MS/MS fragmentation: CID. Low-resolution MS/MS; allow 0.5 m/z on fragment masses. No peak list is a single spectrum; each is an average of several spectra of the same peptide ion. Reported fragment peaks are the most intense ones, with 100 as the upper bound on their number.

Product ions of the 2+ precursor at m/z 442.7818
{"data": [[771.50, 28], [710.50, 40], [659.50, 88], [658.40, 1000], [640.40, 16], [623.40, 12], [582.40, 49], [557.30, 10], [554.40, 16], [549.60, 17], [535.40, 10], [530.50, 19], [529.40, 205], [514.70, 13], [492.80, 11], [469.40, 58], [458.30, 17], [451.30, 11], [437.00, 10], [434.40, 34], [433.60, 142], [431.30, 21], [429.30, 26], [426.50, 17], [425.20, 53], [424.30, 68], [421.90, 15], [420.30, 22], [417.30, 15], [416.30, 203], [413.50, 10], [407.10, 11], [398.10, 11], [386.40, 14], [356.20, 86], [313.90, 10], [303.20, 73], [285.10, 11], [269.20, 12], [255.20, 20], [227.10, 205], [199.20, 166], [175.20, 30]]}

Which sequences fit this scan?
LLEIIQR, probability 0.99

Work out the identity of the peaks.
mz,ion
175.20,y(1)
303.20,y(2)
416.30,y(3)
529.40,y(4)
658.40,y(5)
771.50,y(6)
227.10,b(2)
356.20,b(3)
469.40,b(4)
582.40,b(5)
710.50,b(6)
199.20,a(2)
433.60,prec-H2O^2
417.30,y(3) 13C
530.50,y(4) 13C
659.50,y(5) 13C